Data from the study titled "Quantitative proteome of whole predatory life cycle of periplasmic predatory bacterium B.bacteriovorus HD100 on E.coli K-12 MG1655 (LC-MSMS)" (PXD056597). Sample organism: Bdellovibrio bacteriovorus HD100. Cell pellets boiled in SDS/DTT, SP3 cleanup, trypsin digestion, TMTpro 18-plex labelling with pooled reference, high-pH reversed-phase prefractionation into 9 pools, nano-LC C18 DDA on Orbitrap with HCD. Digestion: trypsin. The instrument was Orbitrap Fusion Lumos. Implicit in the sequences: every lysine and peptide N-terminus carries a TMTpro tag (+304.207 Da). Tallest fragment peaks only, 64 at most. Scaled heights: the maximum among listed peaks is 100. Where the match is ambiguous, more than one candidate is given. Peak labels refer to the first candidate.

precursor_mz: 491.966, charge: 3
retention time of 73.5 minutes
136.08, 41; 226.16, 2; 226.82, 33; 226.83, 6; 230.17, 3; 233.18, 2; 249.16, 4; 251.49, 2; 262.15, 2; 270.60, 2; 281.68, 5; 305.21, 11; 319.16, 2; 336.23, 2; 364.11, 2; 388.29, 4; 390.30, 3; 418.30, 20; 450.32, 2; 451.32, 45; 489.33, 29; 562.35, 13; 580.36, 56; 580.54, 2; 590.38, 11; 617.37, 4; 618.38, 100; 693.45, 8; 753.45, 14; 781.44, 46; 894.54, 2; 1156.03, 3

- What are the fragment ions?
  618.38 -> b(3); 580.36 -> y(2); 781.44 -> b(4); 451.32 -> y(1); 136.08 -> imm. Y; 489.33 -> b(2); 418.30 -> b(1); 753.45 -> a(4); 562.35 -> y(2)-H2O; 305.21 -> intact tag; 590.38 -> a(3); 693.45 -> y(3); 281.68 -> y(2)-H2O^2; 390.30 -> a(1); 226.16 -> y(1)^2

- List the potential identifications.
  1. LAEYLEK (confident, 98%)